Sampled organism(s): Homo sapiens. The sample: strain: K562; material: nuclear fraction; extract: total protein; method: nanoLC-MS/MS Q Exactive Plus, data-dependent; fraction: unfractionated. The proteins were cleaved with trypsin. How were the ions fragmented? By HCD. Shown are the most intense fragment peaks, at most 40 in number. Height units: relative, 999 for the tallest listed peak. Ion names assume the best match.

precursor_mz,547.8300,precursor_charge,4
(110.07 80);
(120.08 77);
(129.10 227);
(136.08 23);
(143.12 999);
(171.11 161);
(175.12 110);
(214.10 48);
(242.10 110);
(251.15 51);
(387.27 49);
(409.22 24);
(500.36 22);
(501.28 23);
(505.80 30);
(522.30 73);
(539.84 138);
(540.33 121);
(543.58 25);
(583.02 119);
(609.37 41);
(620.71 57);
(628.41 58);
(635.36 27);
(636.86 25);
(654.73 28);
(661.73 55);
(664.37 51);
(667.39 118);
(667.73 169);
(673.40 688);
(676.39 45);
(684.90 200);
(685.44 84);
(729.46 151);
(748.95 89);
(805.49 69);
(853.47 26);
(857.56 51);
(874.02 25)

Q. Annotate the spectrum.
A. 175.12 y1 | 387.27 y3 | 500.36 y4 | 628.41 y5 | 729.46 y6 | 857.56 y7 | 684.90 y12++ | 748.95 y13++ | 805.49 y14++ | 874.02 y15++ | 583.02 y15+++ | 620.71 y16+++ | 673.40 y18+++ | 171.11 b2 | 676.39 y12-NH3++ | 143.12 a2 | 543.58 prec-NH3++++ | 251.15 int(LH) | 409.22 int(GTLH) | 110.07 immonium H

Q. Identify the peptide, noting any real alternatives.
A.
#1 GIGTLHLKPTANQKTQLLVR (confidence 99%)